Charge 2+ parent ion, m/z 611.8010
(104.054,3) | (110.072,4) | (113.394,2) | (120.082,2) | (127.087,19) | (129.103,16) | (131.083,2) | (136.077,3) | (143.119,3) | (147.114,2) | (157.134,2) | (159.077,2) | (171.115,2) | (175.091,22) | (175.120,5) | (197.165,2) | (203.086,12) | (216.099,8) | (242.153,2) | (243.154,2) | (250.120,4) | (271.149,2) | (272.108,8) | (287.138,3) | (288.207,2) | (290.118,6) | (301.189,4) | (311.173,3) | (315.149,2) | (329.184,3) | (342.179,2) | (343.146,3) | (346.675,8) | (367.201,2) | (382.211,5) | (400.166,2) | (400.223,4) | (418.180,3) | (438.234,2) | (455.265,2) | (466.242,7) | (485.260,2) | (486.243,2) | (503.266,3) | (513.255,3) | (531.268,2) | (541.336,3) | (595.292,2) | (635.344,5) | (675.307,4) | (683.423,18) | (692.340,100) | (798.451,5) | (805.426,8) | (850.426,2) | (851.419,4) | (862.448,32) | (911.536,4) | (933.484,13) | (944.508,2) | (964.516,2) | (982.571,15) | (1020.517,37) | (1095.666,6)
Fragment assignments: {"175.120": "y1", "466.242": "y4", "595.292": "y5", "692.340": "y6", "346.675": "y6++", "805.426": "y7", "862.448": "y8", "933.484": "y9", "1020.517": "y10", "203.086": "b2", "290.118": "b3", "418.180": "b5", "531.268": "b6", "675.307": "y6-NH3", "272.108": "b3-H2O", "343.146": "b4-H2O", "400.166": "b5-H2O", "513.255": "b6-H2O", "175.091": "a2", "503.266": "a6", "131.083": "int(SA-CO)", "143.119": "int(GL-CO)", "159.077": "int(SA)", "171.115": "int(GL)", "216.099": "int(SAG)", "242.153": "int(AGL)", "329.184": "int(SAGL)", "104.054": "imm(M)", "120.082": "imm(F)"}
Assignment: AMSAGLPESFGR 99%
Chemical formula: C52H83N15O17S | Theoretical neutral mass: 1221.5812 Da | Intensity explained: 66% | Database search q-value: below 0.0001 | Taxon: Acididesulfobacillus acetoxydans | Residues the ladder does not order: A1-M2, S9-G11
Further peaks fit a co-eluting peptide: KLALDPNLIAR, 2+, precursor 612.38. Ions: b5 541.336, y6 683.423, y7 798.451, y8 911.536, y9 982.571, y10 1095.666

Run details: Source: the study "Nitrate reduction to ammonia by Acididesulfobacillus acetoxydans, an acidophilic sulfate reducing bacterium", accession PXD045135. The sample was sourced from Acididesulfobacillus acetoxydans. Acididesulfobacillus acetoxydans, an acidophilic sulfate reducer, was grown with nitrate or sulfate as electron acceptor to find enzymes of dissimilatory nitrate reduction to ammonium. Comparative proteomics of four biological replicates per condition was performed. The digest was prepared with trypsin. These are HCD spectra acquired on Orbitrap Exploris 480.